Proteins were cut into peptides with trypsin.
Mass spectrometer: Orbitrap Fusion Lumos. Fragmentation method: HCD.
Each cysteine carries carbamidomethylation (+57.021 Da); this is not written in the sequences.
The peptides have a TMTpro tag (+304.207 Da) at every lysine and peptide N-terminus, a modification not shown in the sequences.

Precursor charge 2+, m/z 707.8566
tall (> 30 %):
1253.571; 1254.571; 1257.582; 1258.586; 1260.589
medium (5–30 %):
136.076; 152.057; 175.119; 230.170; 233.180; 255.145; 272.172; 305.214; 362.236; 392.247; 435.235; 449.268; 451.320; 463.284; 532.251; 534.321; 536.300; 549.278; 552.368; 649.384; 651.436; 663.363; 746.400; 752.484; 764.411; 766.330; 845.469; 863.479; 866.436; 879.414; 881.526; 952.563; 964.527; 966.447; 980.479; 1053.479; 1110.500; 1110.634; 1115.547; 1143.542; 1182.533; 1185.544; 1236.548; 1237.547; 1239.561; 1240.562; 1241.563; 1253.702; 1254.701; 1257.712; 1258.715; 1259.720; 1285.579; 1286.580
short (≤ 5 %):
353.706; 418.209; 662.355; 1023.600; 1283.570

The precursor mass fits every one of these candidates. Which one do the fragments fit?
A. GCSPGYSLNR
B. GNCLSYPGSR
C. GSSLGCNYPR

Option C.

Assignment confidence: high
Peak labels: 175.119 = y(1), 272.172 = y(2), 435.235 = y(3), 549.278 = y(4), 766.330 = y(6), 879.414 = y(7), 966.447 = y(8), 1053.479 = y(9), 362.236 = b(1), 449.268 = b(2), 536.300 = b(3), 649.384 = b(4), 866.436 = b(6), 980.479 = b(7), 1143.542 = b(8), 255.145 = y(2)-NH3, 418.209 = y(3)-NH3, 532.251 = y(4)-NH3, 1115.547 = a(8), 136.076 = Imm-Y, 305.214 = tag ion